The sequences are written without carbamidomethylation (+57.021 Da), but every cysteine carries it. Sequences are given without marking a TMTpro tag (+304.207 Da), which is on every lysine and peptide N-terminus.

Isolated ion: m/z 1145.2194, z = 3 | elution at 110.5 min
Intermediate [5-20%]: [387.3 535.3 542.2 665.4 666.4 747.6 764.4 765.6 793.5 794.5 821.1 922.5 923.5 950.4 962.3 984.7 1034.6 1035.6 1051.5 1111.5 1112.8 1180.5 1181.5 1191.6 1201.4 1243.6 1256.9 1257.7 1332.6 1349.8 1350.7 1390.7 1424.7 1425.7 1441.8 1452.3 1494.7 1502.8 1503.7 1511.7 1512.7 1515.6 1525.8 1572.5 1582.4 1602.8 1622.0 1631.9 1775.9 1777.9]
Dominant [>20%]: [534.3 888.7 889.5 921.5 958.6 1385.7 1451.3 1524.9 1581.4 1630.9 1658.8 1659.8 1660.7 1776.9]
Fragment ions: 387.3 is y3 +IVR | 534.3 is y4 +F | 665.4 is y5 +M | 793.5 is y6 +Q | 921.5 is y7 +Q | 1034.6 is y8 +L | 1349.8 is y11 +DSL | 1775.9 is y15 | 888.7 is y15++ | 962.3 is y16++ +F | 764.4 is b4 | 950.4 is b6 +GE | 1051.5 is b7 +T | 1180.5 is b8 +E | 1424.7 is b10 +DE | 1511.7 is b11 +S | 1658.8 is b12 +F | 1332.6 is y11-NH3 | 1494.7 is b11-NH3 | 1191.6 is b19-H2O++ | 1441.8 is b23-H2O++ | 535.3 is y4 13C | 666.4 is y5 13C | 1035.6 is y8 13C | 1181.5 is b8 13C | 1350.7 is y11 13C | 1425.7 is b10 13C | 1512.7 is b11 13C | 1659.8 is b12 13C
Candidates, best first: {"TNPFGETEDESFPEAEDSLLQQMFIVR": 0.99}
PTMs: only the fixed ones
Calculated monoisotopic mass: 3432.6356 Da
Bond coverage: 14 of 26
Protein match: DCC-interacting protein 13-beta (APPL2, Q8NEU8)
Protein positions: 471-497
Neutral mass: 3432.636 Da

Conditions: Sample origin: Homo sapiens. Sample conditions: material: retina (macular punch inferior to fovea); mixed in multiplex: post-mortem interval 12 h and 18 h, 7 donors; fraction: high pH fraction 25% acetonitrile. Proteolysis: trypsin. Which instrument and fragmentation? Orbitrap Eclipse and CID. MS2 resolution: low (0.5 m/z tolerance).